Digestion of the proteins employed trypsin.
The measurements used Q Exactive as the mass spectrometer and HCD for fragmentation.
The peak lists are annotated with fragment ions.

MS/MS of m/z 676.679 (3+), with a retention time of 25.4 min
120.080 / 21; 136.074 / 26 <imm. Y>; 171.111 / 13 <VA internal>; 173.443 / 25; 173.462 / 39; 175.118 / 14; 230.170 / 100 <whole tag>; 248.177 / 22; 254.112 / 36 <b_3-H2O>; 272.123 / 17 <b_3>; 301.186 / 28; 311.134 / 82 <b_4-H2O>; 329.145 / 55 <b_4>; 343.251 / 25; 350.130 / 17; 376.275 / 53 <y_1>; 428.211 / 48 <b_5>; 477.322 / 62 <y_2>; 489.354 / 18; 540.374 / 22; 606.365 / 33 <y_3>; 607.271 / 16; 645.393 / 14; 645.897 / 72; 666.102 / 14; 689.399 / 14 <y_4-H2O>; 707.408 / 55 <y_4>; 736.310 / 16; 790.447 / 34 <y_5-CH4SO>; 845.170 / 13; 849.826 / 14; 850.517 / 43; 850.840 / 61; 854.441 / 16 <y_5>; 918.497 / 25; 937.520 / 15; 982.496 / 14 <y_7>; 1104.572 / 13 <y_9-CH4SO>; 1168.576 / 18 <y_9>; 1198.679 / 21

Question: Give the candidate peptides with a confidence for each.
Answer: [Acetyl]-AGTGVVAVYGEGAM[Oxidation]TETK[TMT6plex]
Conf.: secure, 99%